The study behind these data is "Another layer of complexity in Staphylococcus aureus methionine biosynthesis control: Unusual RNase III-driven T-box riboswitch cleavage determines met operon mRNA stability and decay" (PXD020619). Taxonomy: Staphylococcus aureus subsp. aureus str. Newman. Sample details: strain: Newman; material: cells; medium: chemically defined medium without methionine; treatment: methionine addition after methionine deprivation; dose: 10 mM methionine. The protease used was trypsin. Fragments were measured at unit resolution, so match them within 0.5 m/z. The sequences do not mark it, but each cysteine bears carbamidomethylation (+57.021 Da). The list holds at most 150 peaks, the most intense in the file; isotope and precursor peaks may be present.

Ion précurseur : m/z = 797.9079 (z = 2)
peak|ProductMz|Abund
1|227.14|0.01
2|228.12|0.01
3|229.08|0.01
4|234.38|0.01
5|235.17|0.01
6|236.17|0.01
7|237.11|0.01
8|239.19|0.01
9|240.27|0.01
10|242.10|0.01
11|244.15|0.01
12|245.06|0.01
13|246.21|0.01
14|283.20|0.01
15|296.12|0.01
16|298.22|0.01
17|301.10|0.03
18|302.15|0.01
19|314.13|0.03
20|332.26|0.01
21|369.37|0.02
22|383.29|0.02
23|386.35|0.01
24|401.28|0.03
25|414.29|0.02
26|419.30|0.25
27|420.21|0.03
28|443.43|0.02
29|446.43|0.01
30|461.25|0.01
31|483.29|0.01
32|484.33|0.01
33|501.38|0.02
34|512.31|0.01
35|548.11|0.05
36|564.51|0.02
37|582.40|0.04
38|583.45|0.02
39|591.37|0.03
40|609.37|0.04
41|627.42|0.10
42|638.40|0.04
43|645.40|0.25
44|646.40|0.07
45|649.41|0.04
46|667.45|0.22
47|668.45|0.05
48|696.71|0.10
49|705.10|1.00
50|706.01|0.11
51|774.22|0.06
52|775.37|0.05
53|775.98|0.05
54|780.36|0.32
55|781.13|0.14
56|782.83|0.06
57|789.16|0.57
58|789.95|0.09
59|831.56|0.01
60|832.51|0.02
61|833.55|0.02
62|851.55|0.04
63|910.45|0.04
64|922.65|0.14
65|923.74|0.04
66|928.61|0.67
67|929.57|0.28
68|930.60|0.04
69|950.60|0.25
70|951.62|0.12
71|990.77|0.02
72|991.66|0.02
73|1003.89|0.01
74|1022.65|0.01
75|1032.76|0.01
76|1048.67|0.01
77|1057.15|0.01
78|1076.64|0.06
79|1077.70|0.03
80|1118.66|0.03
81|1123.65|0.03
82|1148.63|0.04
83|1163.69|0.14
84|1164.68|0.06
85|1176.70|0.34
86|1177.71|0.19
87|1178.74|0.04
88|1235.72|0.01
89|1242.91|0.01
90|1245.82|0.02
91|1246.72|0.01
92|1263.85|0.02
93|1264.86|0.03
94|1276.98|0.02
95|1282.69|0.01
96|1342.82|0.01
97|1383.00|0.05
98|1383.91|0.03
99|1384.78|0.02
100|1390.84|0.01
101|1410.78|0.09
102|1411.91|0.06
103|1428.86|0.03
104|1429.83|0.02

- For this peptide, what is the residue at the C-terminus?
  Arginine, i.e. R.

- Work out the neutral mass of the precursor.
  Mass (neutral) 1593.801 Da, computed as (m/z − 1.00728) × 2.

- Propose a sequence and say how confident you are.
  {"GENISR[Label:13C(6)15N(4)]PSVPESFR[Label:13C(6)15N(4)]": 0.99}

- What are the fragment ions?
  419.30 y3, 645.40 y5, 928.61 y8, 548.11 y9++, 591.37 y10++, 705.10 y12++, 301.10 b3, 501.38 b5, 667.45 b6, 851.55 b8, 950.60 b9, 1176.70 b11, 1263.85 b12, 1410.78 b13, 401.28 y3-H2O, 627.42 y5-H2O, 1076.64 y9-H2O, 1163.69 y10-H2O, 649.41 b6-H2O, 922.65 a9, 789.16 precursor-H2O++, 420.21 y3 isotope, 646.40 y5 isotope, 668.45 b6 isotope, 929.57 y8 isotope, 951.62 b9 isotope, 1177.71 b11 isotope, 1411.91 b13 isotope

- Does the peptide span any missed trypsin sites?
  None were missed.

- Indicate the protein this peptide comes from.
  DNA-directed RNA polymerase subunit beta (rpoB, A6QEJ4), residues 1116 to 1129.

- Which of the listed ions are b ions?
  b3, b5, b6, b8, b9, b11, b12 and b13.

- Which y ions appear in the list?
  y3, y5, y8, y9, y10 and y12.